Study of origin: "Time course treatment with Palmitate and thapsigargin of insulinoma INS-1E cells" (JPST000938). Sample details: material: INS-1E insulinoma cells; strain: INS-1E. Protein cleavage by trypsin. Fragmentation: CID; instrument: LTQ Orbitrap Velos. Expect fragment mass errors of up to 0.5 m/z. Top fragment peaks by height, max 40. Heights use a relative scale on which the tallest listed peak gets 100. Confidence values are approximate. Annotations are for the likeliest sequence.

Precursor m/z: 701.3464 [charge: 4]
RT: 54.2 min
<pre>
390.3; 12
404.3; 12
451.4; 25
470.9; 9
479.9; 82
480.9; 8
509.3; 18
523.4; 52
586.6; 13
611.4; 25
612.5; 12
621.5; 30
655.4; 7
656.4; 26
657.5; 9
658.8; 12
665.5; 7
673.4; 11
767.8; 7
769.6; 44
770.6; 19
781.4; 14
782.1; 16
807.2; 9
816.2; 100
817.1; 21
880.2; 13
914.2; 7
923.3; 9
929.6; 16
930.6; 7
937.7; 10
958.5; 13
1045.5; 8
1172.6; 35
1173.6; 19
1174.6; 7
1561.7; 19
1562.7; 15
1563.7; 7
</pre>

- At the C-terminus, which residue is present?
  Lysine, symbol K.

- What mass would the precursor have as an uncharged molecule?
  2801.356 Da, from (m/z − 1.00728) × 4.

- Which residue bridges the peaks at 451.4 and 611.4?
  The step is 160.0; cysteine (C) with carbamidomethylation has residue mass 160.0 and matches it.

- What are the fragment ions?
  {"816.2": "y11^2", "479.9": "y5^2", "523.4": "y6^2", "769.6": "b4", "1172.6": "b7", "621.5": "y8^2", "656.4": "b3", "611.4": "y2", "451.4": "y1", "770.6": "b4+i", "1173.6": "b7+i", "1561.7": "b10", "509.3": "b2", "929.6": "b5", "1562.7": "b10+i", "781.4": "b10^2", "958.5": "y5", "880.2": "y12^2", "612.5": "y2+i", "937.7": "y13^2", "807.2": "y11-H2O^2", "923.3": "b13^2", "657.5": "b3+i", "1045.5": "y6", "767.8": "y10^2", "914.2": "b13-H2O^2", "930.6": "b5+i"}

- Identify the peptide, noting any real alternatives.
  (+304.21)-GFFIC(+57.02)DQPYEPVSPYSC(+57.02)K(+304.21) (prob. 0.99)

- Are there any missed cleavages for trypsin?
  Count: 0.

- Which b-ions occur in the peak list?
  b2, b3, b4, b5, b7, b10 and b13.

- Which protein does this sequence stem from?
  Bifunctional glutamate/proline--tRNA ligase (Eprs1, A0A8I6GJ92, Rattus norvegicus), residues 683 to 700; number of other genes with the same peptide: 1.